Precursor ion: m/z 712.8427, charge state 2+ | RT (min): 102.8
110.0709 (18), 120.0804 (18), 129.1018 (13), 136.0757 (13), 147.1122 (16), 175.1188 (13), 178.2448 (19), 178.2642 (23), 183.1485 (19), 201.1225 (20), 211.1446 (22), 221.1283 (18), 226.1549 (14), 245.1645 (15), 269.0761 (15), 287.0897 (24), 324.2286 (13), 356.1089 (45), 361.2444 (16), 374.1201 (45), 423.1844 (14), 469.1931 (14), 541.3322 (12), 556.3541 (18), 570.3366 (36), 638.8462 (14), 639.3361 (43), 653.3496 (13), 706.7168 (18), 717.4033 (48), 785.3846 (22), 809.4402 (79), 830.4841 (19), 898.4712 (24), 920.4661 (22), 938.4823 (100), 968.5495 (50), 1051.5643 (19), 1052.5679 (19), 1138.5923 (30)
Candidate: [+42.0106]-EDSIEGIYDTLK (80%); another sequence or form (20%)
Measured neutral mass: 1423.671 Da
Assigned peaks:
110.0709 18 none
120.0804 18 none
129.1018 13 y1-H2O
136.0757 13 immonium Y
147.1122 16 y1
175.1188 13 none
178.2448 19 none
178.2642 23 none
183.1485 19 none
201.1225 20 int(SI)
211.1446 22 none
221.1283 18 none
226.1549 14 none
245.1645 15 none
269.0761 15 b2-H2O
287.0897 24 b2
324.2286 13 none
356.1089 45 b3-H2O
361.2444 16 y3
374.1201 45 b3
423.1844 14 none
469.1931 14 b4-H2O
541.3322 12 none
556.3541 18 none
570.3366 36 none
638.8462 14 none
639.3361 43 y5
653.3496 13 none
706.7168 18 none
717.4033 48 none
785.3846 22 none
809.4402 79 y7
830.4841 19 none
898.4712 24 none
920.4661 22 y8-H2O
938.4823 100 y8
968.5495 50 none
1051.5643 19 y9
1052.5679 19 y9+i
1138.5923 30 y10

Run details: Experimental condition: organism: Saccharomyces cerevisiae. Protease: trypsin. Dissociation method: HCD.